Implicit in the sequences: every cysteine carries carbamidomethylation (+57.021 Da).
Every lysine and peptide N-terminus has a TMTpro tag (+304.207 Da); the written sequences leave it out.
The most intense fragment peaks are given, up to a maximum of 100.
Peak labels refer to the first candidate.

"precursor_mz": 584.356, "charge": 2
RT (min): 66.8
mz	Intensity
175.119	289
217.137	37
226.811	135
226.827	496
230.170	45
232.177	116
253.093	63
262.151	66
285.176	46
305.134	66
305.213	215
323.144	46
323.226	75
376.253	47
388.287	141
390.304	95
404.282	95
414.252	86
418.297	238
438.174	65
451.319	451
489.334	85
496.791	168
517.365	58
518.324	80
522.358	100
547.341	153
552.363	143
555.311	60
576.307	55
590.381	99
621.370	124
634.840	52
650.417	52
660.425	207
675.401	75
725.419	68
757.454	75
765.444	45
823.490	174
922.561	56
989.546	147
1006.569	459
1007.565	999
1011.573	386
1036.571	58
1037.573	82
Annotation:
- y1, 175.119
- whole tag, 305.213
- a1, 390.304
- b1, 418.297
- b2, 547.341
- y5, 621.370
- b3, 660.425
- b4, 823.490
- b5, 922.561
Candidate: IQ[Deamidated]LYVAR
Estimated confidence: secure, 99%
Lower-ranked matches: none in contention
PTMs: deamidation on Q2
Monoisotopic mass: 1166.6984 Da
Share of listed intensity explained: 22%
Cleavages seen: 6 of 6
Measured neutral mass: 1166.697 Da

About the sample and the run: Protease used: trypsin. The peptides were measured on Orbitrap Fusion Lumos.